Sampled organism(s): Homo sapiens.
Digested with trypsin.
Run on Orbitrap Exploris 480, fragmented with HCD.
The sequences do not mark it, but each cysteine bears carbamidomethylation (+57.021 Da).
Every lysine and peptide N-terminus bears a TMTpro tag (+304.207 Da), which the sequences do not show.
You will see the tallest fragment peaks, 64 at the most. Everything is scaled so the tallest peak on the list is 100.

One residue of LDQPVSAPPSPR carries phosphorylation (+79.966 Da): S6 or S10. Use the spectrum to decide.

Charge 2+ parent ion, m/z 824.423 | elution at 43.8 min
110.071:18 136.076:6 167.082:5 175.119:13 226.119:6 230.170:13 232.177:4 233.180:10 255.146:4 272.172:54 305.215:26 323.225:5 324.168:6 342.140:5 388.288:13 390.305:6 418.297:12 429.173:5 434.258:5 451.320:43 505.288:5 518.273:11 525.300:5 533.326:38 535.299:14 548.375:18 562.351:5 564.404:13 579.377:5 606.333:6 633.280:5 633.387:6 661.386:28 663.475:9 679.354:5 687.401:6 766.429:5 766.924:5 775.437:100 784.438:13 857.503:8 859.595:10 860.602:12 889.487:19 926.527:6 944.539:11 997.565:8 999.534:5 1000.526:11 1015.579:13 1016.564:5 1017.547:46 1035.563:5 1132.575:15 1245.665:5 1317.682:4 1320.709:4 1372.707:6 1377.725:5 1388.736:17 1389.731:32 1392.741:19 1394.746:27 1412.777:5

The modified residue is S10: LDQPVSAPPS(ph)PR. ion(s): y5 at 633.280, b6 at 944.539 and b7 at 1015.579 | fits: S10 | does not fit: S6.

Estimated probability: 0.99
Assigned peaks: 175.119 [y1] | 226.119 [internal QP] | 255.146 [y2-NH3] | 272.172 [y2] | 305.215 [whole tag] | 390.305 [a1] | 418.297 [b1] | 533.326 [b2] | 535.299 [y5-H3PO4] | 606.333 [y6-H3PO4] | 633.280 [y5] | 633.387 [a3] | 661.386 [b3] | 775.437 [p-H3PO4++] | 857.503 [b5] | 889.487 [y9-H3PO4] | 926.527 [b6-H2O] | 944.539 [b6] | 997.565 [b7-H2O] | 1015.579 [b7] | 1017.547 [y10-H3PO4] | 1132.575 [y11-H3PO4]